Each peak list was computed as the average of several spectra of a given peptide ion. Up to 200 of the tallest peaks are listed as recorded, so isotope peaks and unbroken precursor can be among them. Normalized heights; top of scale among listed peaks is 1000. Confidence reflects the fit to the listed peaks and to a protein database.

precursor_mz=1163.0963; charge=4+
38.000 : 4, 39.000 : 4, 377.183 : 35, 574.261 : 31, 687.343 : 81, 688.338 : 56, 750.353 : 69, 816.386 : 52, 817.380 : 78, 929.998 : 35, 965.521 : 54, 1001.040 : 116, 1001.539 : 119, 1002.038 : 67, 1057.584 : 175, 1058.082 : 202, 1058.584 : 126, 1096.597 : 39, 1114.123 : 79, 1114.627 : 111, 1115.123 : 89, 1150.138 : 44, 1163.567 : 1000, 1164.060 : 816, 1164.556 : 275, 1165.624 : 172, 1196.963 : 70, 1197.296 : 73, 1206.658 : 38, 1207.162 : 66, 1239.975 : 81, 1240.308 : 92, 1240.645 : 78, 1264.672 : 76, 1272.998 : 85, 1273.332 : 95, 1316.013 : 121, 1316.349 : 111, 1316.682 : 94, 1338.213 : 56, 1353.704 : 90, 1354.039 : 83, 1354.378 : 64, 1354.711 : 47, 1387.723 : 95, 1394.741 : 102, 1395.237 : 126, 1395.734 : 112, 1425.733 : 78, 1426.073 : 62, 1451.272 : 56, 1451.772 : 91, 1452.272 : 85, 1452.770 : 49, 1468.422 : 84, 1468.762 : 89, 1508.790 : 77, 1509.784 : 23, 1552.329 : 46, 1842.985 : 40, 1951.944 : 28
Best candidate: FTGANTLEVEGEN[Deamidated]GKTVINFDNAIIAAGSRPIQLPFIPHEDPR [low]
Interpreted peaks:
y19^2 M+1: 1058.082
y19^2: 1057.584
y25^2 M+1: 1395.237
y19^2 M+2: 1058.584
y18^2 M+1: 1001.539
y18^2: 1001.040
y25^2 M+2: 1395.734
y20^2 M+1: 1114.627
y25^2: 1394.741
y26^2 M+1: 1451.772
y20^2 M+2: 1115.123
y26^2 M+2: 1452.272
b7-18: 687.343
y20^2: 1114.123
b8-17: 817.380
y6: 750.353
y18^2 M+2: 1002.038
y22^2 M+1: 1207.162
y26^2: 1451.272
b7-18 M+1: 688.338
y17^2: 965.521
b8-18: 816.386
y26^2 M+3: 1452.770
y22^2: 1206.658
b4: 377.183
y16^2: 929.998
b6-18: 574.261

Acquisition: The biological material was derived from Escherichia coli. Fragmentation was done with HCD.